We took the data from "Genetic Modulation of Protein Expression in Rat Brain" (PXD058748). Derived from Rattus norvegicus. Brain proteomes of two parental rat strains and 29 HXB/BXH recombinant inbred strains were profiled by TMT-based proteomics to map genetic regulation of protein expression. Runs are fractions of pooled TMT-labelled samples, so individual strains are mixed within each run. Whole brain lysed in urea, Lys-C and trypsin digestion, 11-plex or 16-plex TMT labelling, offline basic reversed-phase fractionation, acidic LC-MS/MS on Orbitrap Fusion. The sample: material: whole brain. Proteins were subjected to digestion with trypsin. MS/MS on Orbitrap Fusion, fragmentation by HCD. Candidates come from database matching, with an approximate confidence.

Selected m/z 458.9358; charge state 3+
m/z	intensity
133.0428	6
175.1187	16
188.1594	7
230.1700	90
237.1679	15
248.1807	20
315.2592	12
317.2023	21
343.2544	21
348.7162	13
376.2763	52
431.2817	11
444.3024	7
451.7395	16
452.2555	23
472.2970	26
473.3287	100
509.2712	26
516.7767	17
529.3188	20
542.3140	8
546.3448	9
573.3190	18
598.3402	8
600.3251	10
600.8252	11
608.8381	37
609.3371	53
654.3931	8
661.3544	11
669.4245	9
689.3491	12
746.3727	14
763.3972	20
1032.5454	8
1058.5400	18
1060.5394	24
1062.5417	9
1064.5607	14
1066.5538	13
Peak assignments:
mz,ion
376.2763,y1
473.3287,y2
237.1679,y2++
452.2555,y6++
1032.5454,y7
516.7767,y7++
343.2544,b1
472.2970,b2
529.3188,b3
689.3491,b4
746.3727,b5
451.7395,b6++
669.4245,y4-NH3
315.2592,a1
444.3024,a2
661.3544,a4
133.0428,immonium C(cam)
230.1700,whole tag
Proposed peptide: [TMT6plex]-LEGC[Carbamidomethyl]GRPK[TMT6plex], 99%
Mods: a TMT 6/10/11-plex tag on the N-terminus, carbamidomethylation on C4 and a TMT 6/10/11-plex tag on K8
Formula: C53[13C]8H105N15[15N]2O16S
Matched intensity: 55%
Backbone bonds with an ion: 7 of 7
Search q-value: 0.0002
Source protein: Solute carrier family 41 member (Slc41a3, A0A8I6A7H0)
Location: 58-65
Order not shown by the fragments: none